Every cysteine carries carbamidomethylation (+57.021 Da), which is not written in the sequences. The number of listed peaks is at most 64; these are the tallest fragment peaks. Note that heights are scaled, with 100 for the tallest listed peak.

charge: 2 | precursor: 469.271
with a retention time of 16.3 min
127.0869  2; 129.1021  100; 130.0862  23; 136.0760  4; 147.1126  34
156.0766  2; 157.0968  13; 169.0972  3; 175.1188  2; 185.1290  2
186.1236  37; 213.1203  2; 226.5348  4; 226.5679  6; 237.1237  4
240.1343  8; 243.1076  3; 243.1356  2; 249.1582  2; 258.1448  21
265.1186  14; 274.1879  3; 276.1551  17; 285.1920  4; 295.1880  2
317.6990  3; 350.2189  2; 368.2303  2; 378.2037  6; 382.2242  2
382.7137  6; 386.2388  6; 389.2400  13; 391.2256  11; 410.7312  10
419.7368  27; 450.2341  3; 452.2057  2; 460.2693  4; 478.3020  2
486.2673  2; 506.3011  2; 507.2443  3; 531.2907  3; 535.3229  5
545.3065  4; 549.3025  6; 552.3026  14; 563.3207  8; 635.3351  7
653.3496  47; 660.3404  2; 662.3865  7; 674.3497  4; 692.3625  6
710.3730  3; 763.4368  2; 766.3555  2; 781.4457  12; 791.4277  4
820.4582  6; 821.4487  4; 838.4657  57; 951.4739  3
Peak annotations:
a2: 129.10
y7: 838.47
y5: 653.35
internal GK: 186.12
y1: 147.11
y7++: 419.74
y1-NH3: 130.09
y2-H2O: 258.14
y2: 276.16
y4: 552.30
internal TY: 265.12
y3: 389.24
b2: 157.10
y6: 781.45
y6++: 391.23
y7-H2O++: 410.73
b6: 662.39
y5-H2O: 635.34
y6-NH3++: 382.71
b4: 386.24
internal TYI: 378.20
y7-H2O: 820.46
b5: 549.30
parent-H2O++: 460.27
b7: 791.43
b3: 285.19
internal TY-CO: 237.12
immonium Y: 136.08
internal TYIE: 507.24
internal GKTY: 450.23
b5-H2O: 531.29
internal IE: 243.14
y6-H2O++: 382.22
y6-H2O: 763.44
b4-H2O: 368.23
Proposed sequence: VGKTYIEK
Confidence: secure, 99%
Modified residues: none
Formula: C43H72N10O13
Calculated monoisotopic mass: 936.5280 Da
Bonds covered: 7 of 7
From protein: Large ribosomal subunit protein bL17 (rplQ, H9UD68)
Location: 43-50
Protein's organism: Fervidobacterium pennivorans
Precursor neutral mass: 936.527 Da
Order not shown by the fragments: none

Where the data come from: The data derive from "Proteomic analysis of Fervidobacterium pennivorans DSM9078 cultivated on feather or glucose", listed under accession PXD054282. The sample was sourced from Fervidobacterium pennivorans DSM 9078. Experimental condition: strain: DSM 9078; genome: CP003260. Proteolysis: trypsin. Spectrometer: Orbitrap Exploris 480.